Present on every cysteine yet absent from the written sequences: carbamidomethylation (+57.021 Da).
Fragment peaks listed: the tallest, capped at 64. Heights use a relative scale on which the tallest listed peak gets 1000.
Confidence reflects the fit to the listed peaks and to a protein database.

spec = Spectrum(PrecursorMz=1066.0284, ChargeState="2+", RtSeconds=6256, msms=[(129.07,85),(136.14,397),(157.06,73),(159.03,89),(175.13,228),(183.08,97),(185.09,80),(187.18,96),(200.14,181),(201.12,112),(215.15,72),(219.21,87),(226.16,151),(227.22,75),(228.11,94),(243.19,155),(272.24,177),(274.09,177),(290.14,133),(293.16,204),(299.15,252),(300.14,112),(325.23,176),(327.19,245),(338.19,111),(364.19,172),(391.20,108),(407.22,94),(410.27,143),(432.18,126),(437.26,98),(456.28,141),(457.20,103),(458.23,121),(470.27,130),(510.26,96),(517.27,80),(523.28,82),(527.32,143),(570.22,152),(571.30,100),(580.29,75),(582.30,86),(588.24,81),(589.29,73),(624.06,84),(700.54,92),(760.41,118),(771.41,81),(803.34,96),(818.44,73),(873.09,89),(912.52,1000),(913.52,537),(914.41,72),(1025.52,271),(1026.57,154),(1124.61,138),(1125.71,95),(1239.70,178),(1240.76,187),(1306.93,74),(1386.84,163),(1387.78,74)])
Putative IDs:
- YYEAAFFDVIPQVNAEVR 0.99
Elemental formula: C100H143N23O29 | Explained intensity: 44% | Cleavages seen: 11 of 17 | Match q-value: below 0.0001 | Species: Mycolicibacterium smegmatis | Neutral mass: 2130.042 Da | Order taken from the database: A5-F6, P11-V13, N14-E16
Marked peaks: y1-H2O at 157.06; y1 at 175.13; y2 at 274.09; a2 at 299.15; b2 at 327.19; b3 at 456.28; b4 at 527.32; a5 or y5-H2O at 570.22; b5-H2O at 580.29; y5 at 588.24; y8 at 912.52; y8 isotope at 913.52; y9 at 1025.52; y9 isotope at 1026.57; y10 at 1124.61; y10 isotope at 1125.71; y11 at 1239.70; y12 at 1386.84; y12 isotope at 1387.78

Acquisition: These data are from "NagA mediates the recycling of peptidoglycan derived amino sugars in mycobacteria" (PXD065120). The biological source of the sample is Mycolicibacterium smegmatis. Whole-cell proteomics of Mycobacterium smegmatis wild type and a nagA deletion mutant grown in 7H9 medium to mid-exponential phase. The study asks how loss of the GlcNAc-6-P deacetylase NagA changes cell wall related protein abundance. Sample details: material: whole cells; medium: Middlebrook 7H9; time: mid-exponential phase (OD600 0.8); genotype: nagA deletion mutant. Protein digestion was performed with trypsin. Which instrument? Orbitrap Fusion. Fragments were measured at unit resolution, so match them within 0.5 m/z.